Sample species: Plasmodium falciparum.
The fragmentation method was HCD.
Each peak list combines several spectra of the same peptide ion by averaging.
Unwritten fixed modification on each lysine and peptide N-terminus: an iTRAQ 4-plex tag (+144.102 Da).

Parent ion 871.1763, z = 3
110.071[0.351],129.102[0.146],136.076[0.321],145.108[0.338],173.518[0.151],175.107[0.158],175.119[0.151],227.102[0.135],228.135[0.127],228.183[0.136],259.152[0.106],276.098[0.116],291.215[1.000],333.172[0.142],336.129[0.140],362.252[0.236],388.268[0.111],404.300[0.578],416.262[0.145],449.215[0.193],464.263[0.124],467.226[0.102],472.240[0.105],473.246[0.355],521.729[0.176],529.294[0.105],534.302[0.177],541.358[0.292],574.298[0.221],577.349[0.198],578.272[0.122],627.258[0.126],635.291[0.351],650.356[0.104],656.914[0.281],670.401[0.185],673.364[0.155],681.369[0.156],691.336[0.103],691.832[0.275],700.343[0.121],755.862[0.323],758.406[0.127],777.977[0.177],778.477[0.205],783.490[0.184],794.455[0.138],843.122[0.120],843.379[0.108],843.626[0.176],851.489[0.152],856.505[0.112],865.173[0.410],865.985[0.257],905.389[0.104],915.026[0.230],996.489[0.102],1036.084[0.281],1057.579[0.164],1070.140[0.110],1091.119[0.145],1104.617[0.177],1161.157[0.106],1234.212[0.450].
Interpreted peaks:
m/z 291.22: y1
m/z 404.30: y2
m/z 541.36: y3
m/z 670.40: y4
m/z 783.49: y5
m/z 656.91: y9²⁺
m/z 777.98: y11²⁺
m/z 1070.14: y16²⁺
m/z 473.25: b3
m/z 574.30: b4
m/z 673.36: b5
m/z 1057.58: b8
m/z 529.29: b8²⁺
m/z 650.36: b10²⁺
m/z 915.03: b14²⁺
m/z 1036.08: b16²⁺
m/z 1104.62: b17²⁺
m/z 1161.16: b18²⁺
m/z 865.17: prec-H2O³⁺
m/z 110.07: H immonium
m/z 145.11: whole tag
m/z 778.48: y11²⁺ iso1
Peptide: VNDTVRLDLETGKVLEHLK - 99%
Mods: only the fixed ones; Formula: C107[13C]9H199N30[15N]3O34; Calculated monoisotopic mass: 2610.5070 Da; Intensity explained: 46%; Bond coverage: 10 of 18; Residues whose order the peaks leave open: V1-D3, R6-D8, L9-E10, T11-V14